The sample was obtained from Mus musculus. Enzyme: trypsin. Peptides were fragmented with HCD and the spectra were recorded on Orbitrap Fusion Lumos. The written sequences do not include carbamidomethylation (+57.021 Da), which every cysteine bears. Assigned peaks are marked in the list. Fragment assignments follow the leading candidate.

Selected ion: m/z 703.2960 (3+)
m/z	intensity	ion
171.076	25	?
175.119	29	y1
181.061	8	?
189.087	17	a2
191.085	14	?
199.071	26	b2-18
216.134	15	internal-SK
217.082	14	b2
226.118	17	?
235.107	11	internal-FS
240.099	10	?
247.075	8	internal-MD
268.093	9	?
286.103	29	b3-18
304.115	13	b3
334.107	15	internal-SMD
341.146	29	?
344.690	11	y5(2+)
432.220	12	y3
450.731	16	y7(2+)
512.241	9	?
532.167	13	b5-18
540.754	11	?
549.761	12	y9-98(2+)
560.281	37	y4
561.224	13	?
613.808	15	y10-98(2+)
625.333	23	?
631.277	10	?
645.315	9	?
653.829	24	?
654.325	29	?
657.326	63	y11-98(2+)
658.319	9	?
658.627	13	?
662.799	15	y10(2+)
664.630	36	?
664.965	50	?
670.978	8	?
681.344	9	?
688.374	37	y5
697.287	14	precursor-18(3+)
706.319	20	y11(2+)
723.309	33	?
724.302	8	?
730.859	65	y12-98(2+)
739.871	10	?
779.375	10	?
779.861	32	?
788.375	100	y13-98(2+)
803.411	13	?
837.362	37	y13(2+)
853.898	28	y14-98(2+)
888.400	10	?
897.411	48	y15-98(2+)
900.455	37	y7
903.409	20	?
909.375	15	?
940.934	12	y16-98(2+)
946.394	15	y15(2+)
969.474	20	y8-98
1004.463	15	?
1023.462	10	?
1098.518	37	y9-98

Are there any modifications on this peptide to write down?
Yes, phosphorylation on S10.

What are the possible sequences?
ESSMDFSKES[+79.9663]PDKQQER, 0.99

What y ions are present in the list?
y1, y3, y4, y5, y7, y10, y11, y13 and y15.